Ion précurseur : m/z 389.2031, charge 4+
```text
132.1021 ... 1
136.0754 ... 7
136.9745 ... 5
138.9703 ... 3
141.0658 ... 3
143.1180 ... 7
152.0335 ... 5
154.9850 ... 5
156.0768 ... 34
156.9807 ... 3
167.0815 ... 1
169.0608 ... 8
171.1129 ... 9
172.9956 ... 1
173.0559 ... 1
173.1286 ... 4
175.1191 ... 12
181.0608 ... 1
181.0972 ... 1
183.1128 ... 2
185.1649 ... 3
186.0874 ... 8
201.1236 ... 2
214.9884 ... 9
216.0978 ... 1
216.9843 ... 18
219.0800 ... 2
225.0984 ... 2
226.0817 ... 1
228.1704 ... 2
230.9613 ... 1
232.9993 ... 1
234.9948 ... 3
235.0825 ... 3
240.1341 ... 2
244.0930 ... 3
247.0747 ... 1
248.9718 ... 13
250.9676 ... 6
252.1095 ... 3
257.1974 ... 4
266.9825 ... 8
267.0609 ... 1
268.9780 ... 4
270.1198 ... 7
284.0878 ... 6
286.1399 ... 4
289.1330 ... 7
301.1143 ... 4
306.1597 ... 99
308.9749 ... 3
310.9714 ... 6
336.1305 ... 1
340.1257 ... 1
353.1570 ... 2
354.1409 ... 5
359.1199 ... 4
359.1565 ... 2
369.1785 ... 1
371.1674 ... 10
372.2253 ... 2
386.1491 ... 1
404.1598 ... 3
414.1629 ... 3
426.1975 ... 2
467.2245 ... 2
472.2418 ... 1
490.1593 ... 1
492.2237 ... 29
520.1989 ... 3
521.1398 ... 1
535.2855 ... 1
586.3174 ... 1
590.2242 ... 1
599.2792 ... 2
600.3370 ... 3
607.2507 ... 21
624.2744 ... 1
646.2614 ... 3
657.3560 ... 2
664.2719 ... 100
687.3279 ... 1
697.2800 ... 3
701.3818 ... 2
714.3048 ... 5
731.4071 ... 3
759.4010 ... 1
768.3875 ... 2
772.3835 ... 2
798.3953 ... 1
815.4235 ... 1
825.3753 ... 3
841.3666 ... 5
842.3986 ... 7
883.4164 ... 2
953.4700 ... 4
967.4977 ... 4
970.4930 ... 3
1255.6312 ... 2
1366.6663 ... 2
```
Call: LGQDAVKKDDITNH
Conf.: 99%
Other candidates: none
Modified residues: none
Calculated monoisotopic mass: 1552.7845 Da
Precursor mass error: -0.8 ppm
Bonds covered: 10 of 13
Observed mass: 1552.783 Da
Residues the ladder does not order: L1-G2, D4-A5, D10-I11
Peak assignments:
y1: 156.08
y3: 371.17
b2: 171.11
y3(2+): 186.09
y2: 270.12
a2: 143.12
y7: 842.40
y6: 714.30
y3-NH3: 354.14
y8-NH3: 953.47
y7-NH3: 825.38
y2-H2O: 252.11
y8: 970.49
y6-NH3: 697.28
y5: 599.28
y3-H2O: 353.16
y11: 1255.63
y12-NH3: 1366.67
b5-H2O: 467.22
y9(2+): 535.29

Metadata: Sampled organism(s): Caenorhabditis elegans. Sample conditions: strain: syp-4::ha(ie29); gfp::cosa-1(meIs8); genotype: HA-tagged SYP-4, GFP-tagged COSA-1; material: meiotic nuclei from germline; time: young adult (48 hours after L1); medium: peptone-enriched nematode growth medium with E. coli OP50; treatment: bait: anti-HA antibody (SYP-4::HA); extract: anti-HA immunoprecipitation, in-gel digestion. The protease here was chymotrypsin.